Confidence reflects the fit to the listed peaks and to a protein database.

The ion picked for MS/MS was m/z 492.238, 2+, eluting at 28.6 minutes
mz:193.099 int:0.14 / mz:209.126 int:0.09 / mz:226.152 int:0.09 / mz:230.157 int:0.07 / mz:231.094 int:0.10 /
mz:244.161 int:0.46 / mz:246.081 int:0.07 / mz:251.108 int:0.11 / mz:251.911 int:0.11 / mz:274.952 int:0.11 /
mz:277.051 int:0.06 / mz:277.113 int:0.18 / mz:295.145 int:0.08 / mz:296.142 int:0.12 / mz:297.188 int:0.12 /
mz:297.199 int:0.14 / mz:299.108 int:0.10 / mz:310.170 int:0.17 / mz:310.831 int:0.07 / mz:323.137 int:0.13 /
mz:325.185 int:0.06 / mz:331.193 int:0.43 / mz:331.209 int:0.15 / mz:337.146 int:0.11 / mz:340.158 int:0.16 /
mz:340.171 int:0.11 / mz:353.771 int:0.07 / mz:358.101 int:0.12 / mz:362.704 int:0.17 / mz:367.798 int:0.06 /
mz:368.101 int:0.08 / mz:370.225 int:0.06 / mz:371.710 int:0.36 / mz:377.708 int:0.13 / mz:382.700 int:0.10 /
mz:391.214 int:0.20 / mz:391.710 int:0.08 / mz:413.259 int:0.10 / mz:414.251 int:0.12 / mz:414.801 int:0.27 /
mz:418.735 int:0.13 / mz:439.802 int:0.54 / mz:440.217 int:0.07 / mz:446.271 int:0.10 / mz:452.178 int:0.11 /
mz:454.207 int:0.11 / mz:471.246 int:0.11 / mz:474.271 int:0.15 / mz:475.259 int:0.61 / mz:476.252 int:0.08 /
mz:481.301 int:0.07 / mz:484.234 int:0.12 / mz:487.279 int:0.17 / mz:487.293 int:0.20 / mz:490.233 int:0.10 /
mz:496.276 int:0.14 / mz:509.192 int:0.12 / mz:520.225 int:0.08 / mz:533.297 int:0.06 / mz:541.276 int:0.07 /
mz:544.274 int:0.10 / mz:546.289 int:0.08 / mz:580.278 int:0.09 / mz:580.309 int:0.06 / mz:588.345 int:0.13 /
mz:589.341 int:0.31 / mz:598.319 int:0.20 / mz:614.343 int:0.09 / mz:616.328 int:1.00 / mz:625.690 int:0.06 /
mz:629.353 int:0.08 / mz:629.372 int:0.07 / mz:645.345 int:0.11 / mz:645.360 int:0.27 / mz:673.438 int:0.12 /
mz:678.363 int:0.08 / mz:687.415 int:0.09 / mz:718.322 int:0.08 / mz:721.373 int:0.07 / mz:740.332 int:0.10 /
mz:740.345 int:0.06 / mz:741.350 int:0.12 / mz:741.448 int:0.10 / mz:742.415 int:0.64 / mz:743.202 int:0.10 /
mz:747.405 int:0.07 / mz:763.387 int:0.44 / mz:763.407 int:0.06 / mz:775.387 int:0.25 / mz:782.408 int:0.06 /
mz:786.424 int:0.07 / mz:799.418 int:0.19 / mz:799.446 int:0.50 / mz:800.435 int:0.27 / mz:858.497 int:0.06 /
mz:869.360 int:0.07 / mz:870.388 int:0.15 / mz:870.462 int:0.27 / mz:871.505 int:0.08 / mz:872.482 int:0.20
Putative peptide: [Carbamidomethyl]-YFEGVSPK - 85%
Calculated monoisotopic mass: 982.4760 Da
Share of listed intensity explained: 17%
Backbone bonds with an ion: 5 of 7
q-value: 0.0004
Species: Homo sapiens
Measured neutral mass: 982.461 Da
Stretches of unproven order: G4-V5, P7-K8
Fragment annotation:
* 244.161 = y2
* 331.193 = y3
* 487.293 = y5
* 616.328 = y6
* 763.407 = y7
* 740.332 = b6
* 598.319 = y6-H2O
* 193.099 = a1
* 340.171 = a2

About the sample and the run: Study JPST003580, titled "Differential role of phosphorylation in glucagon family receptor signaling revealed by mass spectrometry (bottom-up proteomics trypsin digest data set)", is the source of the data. Sample organism: Homo sapiens. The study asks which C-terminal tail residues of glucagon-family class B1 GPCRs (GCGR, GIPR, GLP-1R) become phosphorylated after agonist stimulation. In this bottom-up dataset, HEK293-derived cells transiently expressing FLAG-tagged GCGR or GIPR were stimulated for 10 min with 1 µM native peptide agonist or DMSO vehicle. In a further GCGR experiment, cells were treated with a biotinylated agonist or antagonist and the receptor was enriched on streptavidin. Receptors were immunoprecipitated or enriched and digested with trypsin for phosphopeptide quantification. Recorded for this sample: strain: FreeStyle 293-F; material: cells; treatment: GIP (1-42); dose: 1 µM; time: 10 min. Digestion was done with trypsin.